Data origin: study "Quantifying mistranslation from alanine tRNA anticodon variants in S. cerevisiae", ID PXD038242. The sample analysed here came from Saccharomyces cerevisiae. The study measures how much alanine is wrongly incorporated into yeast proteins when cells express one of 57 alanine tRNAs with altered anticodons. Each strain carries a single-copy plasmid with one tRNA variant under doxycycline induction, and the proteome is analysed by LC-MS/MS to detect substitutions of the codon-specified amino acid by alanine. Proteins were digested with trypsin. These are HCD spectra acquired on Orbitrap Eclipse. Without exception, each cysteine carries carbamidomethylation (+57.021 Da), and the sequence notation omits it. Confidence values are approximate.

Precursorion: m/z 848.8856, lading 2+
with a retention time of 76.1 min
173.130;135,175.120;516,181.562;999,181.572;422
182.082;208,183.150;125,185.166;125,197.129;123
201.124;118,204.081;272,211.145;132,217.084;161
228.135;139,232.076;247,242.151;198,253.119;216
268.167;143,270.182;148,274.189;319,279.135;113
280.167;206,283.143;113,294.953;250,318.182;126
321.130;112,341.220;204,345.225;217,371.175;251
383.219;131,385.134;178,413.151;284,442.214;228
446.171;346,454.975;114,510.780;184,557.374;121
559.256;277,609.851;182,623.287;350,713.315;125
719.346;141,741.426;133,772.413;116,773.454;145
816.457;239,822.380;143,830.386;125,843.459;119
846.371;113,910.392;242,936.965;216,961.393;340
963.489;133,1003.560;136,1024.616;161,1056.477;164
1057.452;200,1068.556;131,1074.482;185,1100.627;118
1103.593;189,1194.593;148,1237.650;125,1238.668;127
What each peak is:
- y1 +Y, 182.082
- y2 +A, 253.119
- y3 +C, 413.151
- y5 +PI, 623.287
- b7, 846.371
- b8 +D, 961.393
- b9 +L, 1074.482
- b4-H2O, 385.134
- b9-H2O, 1056.477
- b9-NH3, 1057.452
Likeliest peptide: DASEICK(ac)DLPICAY, 0.90
Modifications: acetylation on K7
Calculated mass: 1695.7484 Da
Precursor error: +4.9 ppm
Explained intensity: 18%
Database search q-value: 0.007
Source protein: Delta-aminolevulinic acid dehydratase (HEM2, P05373)
Residues: 274-287
Organism: Saccharomyces cerevisiae
Specificity: one end was not made by the enzyme
Order taken from the database: D1-K7, P10-I11